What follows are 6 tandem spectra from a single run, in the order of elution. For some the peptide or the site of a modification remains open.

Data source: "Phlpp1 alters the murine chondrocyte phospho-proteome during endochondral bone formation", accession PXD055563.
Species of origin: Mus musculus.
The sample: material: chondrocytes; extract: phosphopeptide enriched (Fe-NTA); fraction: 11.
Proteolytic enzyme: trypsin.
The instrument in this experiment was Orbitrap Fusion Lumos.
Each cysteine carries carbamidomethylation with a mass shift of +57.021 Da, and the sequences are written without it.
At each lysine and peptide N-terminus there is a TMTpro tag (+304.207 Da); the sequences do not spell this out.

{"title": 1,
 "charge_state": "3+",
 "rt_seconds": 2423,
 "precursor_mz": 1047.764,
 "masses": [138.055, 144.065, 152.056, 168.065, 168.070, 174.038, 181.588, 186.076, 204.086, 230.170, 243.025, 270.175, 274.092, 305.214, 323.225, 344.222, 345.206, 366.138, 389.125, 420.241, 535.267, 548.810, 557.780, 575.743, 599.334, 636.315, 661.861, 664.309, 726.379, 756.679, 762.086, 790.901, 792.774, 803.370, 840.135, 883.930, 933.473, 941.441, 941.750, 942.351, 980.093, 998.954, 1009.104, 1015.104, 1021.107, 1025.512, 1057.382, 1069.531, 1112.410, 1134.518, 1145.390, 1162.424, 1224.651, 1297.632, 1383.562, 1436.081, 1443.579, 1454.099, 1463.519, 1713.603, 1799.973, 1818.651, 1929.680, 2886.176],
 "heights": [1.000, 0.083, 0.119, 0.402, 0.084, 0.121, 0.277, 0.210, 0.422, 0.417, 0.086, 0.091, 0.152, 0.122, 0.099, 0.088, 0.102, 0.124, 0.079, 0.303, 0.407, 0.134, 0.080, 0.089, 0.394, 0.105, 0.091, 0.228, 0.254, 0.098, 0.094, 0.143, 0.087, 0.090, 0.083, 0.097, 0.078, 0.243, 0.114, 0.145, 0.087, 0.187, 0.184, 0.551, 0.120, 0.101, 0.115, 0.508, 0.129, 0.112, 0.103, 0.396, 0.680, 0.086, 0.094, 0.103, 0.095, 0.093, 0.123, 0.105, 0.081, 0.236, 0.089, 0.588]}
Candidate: DDEKEPEEGEDDRDS(ph)ANGEDDS
Probability: 98%
Not ruled out: none
Calculated monoisotopic mass: 3140.2712 Da
Intensity explained: 31%
Bond coverage: 11 of 21
Species: Mus musculus
Peak identities: 1145.390 (y(10)), 420.241 (b(1) +D), 535.267 (b(2) +D), 664.309 (b(3) +E), 548.810 (b(4)++ +K), 661.861 (b(6)++ +EP), 726.379 (b(7)++ +E), 790.901 (b(8)++ +E), 883.930 (b(10)++ +GE), 941.441 (b(11)++ +D), 998.954 (b(12)++ +D), 1134.518 (b(14)++ +RD), 1162.424 (y(11)-H3PO4), 1463.519 (y(14)-H3PO4), 1818.651 (y(17)-H3PO4), 636.315 (a(3)), 1015.104 (p-H3PO4+++), 305.214 (cleaved tag)

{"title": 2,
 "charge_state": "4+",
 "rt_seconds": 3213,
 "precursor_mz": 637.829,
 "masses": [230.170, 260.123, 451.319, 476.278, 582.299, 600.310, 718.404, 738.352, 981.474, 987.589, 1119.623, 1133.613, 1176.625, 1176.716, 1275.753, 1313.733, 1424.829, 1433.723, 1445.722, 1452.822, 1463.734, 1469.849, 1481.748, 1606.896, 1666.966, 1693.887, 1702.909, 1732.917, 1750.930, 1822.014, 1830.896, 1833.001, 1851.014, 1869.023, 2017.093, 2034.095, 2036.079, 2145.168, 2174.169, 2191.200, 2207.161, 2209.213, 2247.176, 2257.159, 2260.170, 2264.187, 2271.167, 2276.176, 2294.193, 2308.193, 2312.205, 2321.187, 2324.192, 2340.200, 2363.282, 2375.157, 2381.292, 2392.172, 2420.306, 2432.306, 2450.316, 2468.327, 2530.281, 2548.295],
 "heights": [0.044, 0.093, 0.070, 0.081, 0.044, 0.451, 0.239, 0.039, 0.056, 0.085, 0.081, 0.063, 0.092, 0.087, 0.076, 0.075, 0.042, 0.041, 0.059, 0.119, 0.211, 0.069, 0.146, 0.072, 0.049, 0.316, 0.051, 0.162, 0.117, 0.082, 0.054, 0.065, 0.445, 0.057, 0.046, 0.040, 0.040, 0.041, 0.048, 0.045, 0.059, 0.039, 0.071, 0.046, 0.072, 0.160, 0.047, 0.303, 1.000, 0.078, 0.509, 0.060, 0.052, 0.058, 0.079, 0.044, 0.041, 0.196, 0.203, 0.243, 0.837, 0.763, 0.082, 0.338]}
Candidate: GNLELRPGATRPGASS(ph)PSRPGS
Probability: 80%
Not ruled out: GNLELRPGATRPGAS(ph)SPSRPGS 10%
Too few site-determining ions to place the modification firmly.
Species: Mus musculus
Peak identities for the first candidate: 260.123 (y(3) +PGS), 600.310 (y(6) +PSR), 1830.896 (y(18)), 476.278 (b(2) +GN), 718.404 (b(4) +LE), 987.589 (b(6) +LR), 1469.849 (b(11)), 582.299 (y(6)-H2O), 981.474 (y(11)-H3PO4), 1463.734 (y(16)-H3PO4), 1732.917 (y(18)-H3PO4), 1452.822 (b(11)-NH3), 1606.896 (b(13)-NH3), 1851.014 (b(16)-H3PO4), 2191.200 (b(19)-H3PO4), 2271.167 (b(19)-H2O), 2548.295 (p)

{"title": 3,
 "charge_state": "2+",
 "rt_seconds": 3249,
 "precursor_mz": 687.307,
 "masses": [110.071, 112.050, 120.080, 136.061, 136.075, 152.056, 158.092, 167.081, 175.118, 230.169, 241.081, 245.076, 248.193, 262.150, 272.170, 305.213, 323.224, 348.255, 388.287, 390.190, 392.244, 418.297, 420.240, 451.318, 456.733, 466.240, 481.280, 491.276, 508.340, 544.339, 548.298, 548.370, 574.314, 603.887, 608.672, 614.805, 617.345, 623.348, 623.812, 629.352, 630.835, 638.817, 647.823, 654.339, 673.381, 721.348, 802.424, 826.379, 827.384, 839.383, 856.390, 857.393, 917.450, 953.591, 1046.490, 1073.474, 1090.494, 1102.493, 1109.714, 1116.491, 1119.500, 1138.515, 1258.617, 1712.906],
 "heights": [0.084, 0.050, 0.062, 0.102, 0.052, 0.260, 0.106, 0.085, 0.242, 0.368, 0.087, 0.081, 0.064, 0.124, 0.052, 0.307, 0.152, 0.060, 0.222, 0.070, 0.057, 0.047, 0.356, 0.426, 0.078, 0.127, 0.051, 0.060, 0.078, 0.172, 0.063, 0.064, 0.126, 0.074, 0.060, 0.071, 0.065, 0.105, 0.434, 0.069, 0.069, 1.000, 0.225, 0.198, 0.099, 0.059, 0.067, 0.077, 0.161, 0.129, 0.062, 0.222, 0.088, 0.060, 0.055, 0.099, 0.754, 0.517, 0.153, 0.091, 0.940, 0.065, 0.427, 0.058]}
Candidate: DAYSS(ph)FGSR
Probability: 65%
Not ruled out: DAYS(ph)SFGSR 25%
Too few site-determining ions to place the modification firmly.
Peak identities for the first candidate: 175.118 (y(1) +R), 262.150 (y(2) +S), 466.240 (y(4) +FG), 420.240 (b(1) +D), 491.276 (b(2) +A), 654.339 (b(3) +Y), 158.092 (y(1)-NH3), 856.390 (y(8)-H3PO4), 392.244 (a(1)), 120.080 (Imm-F), 136.075 (Imm-Y), 305.213 (cleaved tag)

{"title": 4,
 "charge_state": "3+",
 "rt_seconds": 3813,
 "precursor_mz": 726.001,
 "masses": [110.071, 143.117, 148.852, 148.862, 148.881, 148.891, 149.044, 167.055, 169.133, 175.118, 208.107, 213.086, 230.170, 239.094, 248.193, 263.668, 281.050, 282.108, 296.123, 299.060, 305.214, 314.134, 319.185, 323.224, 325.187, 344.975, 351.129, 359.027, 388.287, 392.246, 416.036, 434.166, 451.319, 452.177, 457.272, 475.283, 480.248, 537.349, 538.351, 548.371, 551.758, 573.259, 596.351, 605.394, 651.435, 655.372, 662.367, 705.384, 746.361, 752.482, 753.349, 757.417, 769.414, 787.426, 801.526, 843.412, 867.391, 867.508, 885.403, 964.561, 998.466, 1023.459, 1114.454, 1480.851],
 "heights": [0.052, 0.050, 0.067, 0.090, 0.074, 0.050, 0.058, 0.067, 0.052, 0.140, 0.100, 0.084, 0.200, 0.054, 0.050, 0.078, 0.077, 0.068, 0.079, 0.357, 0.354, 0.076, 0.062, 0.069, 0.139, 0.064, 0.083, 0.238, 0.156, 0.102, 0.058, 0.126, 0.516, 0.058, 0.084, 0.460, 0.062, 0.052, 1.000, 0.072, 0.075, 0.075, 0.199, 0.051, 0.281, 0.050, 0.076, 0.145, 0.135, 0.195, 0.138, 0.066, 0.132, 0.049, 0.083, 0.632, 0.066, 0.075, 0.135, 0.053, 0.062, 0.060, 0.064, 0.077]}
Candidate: ST(ph)PTNCS(ph)PDTLSK
Probability: 98%
Not ruled out: none
Calculated monoisotopic mass: 2174.9817 Da
Intensity explained: 43%
Bond coverage: 9 of 12
Species: Mus musculus
Peak identities: 451.319 (y(1) +K), 538.351 (y(2) +S), 651.435 (y(3) +L), 752.482 (y(4) +T), 867.508 (y(5) +D), 964.561 (y(6) +P), 392.246 (b(1) +S), 573.259 (b(2) +T(ph)), 885.403 (b(5) +PTN), 475.283 (b(2)-H3PO4), 753.349 (b(4)-H2O), 787.426 (b(5)-H3PO4), 867.391 (b(5)-H2O), 1114.454 (b(7)-H3PO4), 296.123 (int. PDT-H2O), 314.134 (int. PDT), 305.214 (cleaved tag)

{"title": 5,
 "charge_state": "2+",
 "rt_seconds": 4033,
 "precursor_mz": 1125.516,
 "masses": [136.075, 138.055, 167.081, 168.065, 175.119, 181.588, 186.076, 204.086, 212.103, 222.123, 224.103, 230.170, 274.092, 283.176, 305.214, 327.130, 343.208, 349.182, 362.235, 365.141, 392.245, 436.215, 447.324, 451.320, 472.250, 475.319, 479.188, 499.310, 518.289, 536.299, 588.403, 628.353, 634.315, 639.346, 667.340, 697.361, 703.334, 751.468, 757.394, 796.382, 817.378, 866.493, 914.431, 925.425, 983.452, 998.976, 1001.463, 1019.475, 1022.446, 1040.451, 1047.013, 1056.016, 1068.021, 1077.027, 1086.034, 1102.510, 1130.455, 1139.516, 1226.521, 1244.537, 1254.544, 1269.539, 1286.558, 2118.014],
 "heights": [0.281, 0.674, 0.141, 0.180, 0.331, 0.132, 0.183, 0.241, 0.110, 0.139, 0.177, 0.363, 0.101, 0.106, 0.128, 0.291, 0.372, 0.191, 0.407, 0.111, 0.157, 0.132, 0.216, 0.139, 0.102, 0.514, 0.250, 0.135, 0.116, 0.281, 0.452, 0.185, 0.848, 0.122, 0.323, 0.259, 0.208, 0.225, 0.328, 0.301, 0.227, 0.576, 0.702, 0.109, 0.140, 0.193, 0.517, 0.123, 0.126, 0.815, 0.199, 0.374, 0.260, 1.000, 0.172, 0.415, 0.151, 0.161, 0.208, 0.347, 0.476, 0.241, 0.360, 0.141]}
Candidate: GLLYDSS(ph)EEDEERPAR
Probability: 50%
Not ruled out: GLLYDS(ph)SEEDEERPAR 50%
Too few site-determining ions to place the modification firmly.
Species: Mus musculus
Peak identities for the first candidate: 175.119 (y(1) +R), 343.208 (y(3) +PA), 499.310 (y(4) +R), 628.353 (y(5) +E), 757.394 (y(6) +E), 1001.463 (y(8) +ED), 362.235 (b(1) +G), 475.319 (b(2) +L), 588.403 (b(3) +L), 751.468 (b(4) +Y), 866.493 (b(5) +D), 983.452 (y(8)-H2O), 1286.558 (y(11)-H3PO4), 1102.510 (b(7)-H2O), 447.324 (a(2)), 136.075 (Imm-Y), 305.214 (cleaved tag)

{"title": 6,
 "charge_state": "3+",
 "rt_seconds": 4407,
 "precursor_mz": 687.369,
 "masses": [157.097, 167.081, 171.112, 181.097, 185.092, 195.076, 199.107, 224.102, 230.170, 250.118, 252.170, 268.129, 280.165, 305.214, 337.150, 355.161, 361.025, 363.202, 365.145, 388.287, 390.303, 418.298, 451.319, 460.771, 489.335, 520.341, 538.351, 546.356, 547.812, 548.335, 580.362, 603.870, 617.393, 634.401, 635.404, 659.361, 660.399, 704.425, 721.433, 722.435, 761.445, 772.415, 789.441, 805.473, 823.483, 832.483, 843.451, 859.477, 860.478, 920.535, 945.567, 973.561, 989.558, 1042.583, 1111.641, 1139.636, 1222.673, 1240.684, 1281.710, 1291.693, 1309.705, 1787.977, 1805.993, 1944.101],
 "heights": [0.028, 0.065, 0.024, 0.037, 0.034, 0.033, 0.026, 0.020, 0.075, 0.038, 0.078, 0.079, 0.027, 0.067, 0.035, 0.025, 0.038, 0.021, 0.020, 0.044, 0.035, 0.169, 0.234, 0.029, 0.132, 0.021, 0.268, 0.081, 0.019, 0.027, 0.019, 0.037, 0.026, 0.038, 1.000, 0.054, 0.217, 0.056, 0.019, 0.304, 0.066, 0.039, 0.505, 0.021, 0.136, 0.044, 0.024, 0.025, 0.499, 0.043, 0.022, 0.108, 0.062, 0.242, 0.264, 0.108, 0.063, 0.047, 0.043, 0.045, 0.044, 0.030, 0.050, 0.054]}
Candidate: LAGNEALS(ph)PTSPSK
Probability: 99%
Not ruled out: none
Calculated monoisotopic mass: 2059.0848 Da
Intensity explained: 78%
Bond coverage: 13 of 13
Species: Mus musculus
Peak identities: 451.319 (y(1) +K), 538.351 (y(2) +S), 635.404 (y(3) +P), 722.435 (y(4) +S), 823.483 (y(5) +T), 920.535 (y(6) +P), 460.771 (y(6)++), 418.298 (b(1) +L), 489.335 (b(2) +A), 546.356 (b(3) +G), 660.399 (b(4) +N), 789.441 (b(5) +E), 860.478 (b(6) +A), 973.561 (b(7) +L), 520.341 (y(2)-H2O), 617.393 (y(3)-H2O), 704.425 (y(4)-H2O), 805.473 (y(5)-H2O), 989.558 (y(7)-H3PO4), 772.415 (b(5)-NH3), 843.451 (b(6)-NH3), 1042.583 (b(8)-H3PO4), 1139.636 (b(9)-H3PO4), 1240.684 (b(10)-H3PO4), 390.303 (a(1)), 761.445 (a(5)), 832.483 (a(6)), 945.567 (a(7)), 157.097 (int. SP-CO), 167.081 (int. SP-H2O), 171.112 (int. PT-CO), 181.097 (int. PT-H2O), 185.092 (int. SP), 199.107 (int. PT), 305.214 (cleaved tag)